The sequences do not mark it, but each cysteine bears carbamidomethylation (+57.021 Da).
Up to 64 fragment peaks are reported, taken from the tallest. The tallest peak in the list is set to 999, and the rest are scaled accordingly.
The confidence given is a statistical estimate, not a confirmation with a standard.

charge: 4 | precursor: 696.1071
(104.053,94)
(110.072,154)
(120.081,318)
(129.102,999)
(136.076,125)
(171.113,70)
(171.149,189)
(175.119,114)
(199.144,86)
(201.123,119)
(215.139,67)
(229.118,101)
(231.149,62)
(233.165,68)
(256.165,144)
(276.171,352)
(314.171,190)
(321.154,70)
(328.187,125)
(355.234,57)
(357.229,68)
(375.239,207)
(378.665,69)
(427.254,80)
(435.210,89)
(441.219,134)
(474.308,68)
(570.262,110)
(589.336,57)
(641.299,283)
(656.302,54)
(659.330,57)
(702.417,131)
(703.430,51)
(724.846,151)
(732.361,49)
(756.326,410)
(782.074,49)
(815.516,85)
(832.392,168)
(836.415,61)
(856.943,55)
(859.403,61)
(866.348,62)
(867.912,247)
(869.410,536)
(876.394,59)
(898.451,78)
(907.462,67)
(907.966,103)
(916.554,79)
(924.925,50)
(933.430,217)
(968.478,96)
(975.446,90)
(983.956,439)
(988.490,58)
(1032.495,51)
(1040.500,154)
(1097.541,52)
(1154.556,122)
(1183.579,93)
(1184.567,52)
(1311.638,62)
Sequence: FKVVDLLTMASQHQNTVLDAEHER
Reliability: high, 99%
Monoisotopic mass: 2780.3916 Da; Bonds covered: 20 of 23; Residues whose order the peaks leave open: F1-K2, S11-Q12, H22-E23
Ions assigned:
(104.053,94) imm M
(110.072,154) imm H
(120.081,318) imm F
(129.102,999) n/a
(136.076,125) n/a
(171.113,70) n/a
(171.149,189) int(VV-CO)
(175.119,114) y_1
(199.144,86) int(VV)
(201.123,119) int(TV)
(215.139,67) int(LT)
(229.118,101) int(DL)
(231.149,62) n/a
(233.165,68) n/a
(256.165,144) n/a
(276.171,352) b_2
(314.171,190) int(VVD)
(321.154,70) y_5^2
(328.187,125) int(VDL)
(355.234,57) n/a
(357.229,68) b_3-H2O
(375.239,207) b_3
(378.665,69) y_6^2
(427.254,80) int(VVDL)
(435.210,89) y_7^2
(441.219,134) y_3
(474.308,68) b_4
(570.262,110) y_4
(589.336,57) b_5
(641.299,283) y_5
(656.302,54) y_17^3
(659.330,57) n/a
(702.417,131) b_6
(703.430,51) n/a
(724.846,151) y_12^2
(732.361,49) n/a
(756.326,410) y_6
(782.074,49) n/a
(815.516,85) n/a
(832.392,168) y_14^2
(836.415,61) n/a
(856.943,55) b_15^2
(859.403,61) y_15-NH3^2
(866.348,62) n/a
(867.912,247) y_15^2
(869.410,536) y_7
(876.394,59) n/a
(898.451,78) b_16-H2O^2
(907.462,67) b_16^2
(907.966,103) b_16^2 iso1
(916.554,79) b_8
(924.925,50) y_16-NH3^2
(933.430,217) y_16^2
(968.478,96) y_8
(975.446,90) y_17-NH3^2
(983.956,439) y_17^2
(988.490,58) n/a
(1032.495,51) n/a
(1040.500,154) y_18^2
(1097.541,52) n/a
(1154.556,122) y_20^2
(1183.579,93) y_10
(1184.567,52) n/a
(1311.638,62) y_11

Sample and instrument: Taxon: Homo sapiens. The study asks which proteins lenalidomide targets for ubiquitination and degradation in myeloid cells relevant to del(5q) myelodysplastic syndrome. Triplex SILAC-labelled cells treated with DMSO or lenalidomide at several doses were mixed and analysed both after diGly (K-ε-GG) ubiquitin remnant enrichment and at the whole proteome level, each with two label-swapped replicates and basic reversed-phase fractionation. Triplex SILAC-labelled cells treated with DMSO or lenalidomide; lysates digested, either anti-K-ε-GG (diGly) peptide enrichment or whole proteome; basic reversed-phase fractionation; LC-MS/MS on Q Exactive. Conditions of this sample: extract: whole proteome; method: triplex SILAC (light/medium/heavy), basic reversed-phase fractionation, Q Exactive; silac mix: light DMSO, medium lenalidomide 1 uM, heavy lenalidomide 10 uM; fraction: 04. Proteins were digested with trypsin. These are HCD spectra.